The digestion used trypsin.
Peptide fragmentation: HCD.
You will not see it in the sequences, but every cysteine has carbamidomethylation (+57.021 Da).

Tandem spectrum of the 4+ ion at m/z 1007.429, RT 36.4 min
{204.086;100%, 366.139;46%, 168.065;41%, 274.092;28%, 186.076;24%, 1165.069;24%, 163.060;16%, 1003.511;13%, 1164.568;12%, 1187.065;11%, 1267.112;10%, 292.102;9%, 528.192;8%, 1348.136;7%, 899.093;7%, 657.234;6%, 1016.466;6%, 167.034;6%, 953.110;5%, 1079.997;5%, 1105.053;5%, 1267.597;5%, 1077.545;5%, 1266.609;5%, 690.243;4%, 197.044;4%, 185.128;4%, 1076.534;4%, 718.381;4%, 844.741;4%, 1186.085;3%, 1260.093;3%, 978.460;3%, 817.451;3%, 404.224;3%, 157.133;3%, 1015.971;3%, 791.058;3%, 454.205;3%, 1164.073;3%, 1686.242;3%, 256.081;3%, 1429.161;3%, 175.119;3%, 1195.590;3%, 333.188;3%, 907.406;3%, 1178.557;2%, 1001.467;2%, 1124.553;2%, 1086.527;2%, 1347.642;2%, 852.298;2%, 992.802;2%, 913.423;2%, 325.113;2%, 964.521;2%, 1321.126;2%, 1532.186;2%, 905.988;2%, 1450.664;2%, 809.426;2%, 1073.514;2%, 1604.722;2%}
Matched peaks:
157.133  internal-LA-CO
168.065  HexNAc-2H2O oxonium
175.119  y(1)
185.128  internal-LA
186.076  HexNAc-H2O oxonium
204.086  HexNAc oxonium
274.092  NeuAc-H2O oxonium
292.102  NeuAc oxonium
333.188  y(3)
366.139  HexHexNAc oxonium
404.224  y(4)
528.192  Hex2HexNAc oxonium
657.234  HexHexNAcNeuAc oxonium
718.381  y(7)
817.451  y(8)
913.423  Y3+++
964.521  y(9)
978.460  y(18)++
1124.553  y(10)
1178.557  y(11)-NH3
1187.065  Y1++
1195.590  y(11)
1260.093  Y1+Fuc++
1450.664  Y4++
Suggested sequence: ITPNNN[Glycan:HexNAc3Hex5Fuc1NeuAc1]GTYACFVSNLATGR, probability 0.90
Modified residues: an N-glycan of composition HexNAc3Hex5Fuc1NeuAc1 on N6 | Share of listed intensity explained: 62% | Backbone bonds with an ion: 9 of 19 | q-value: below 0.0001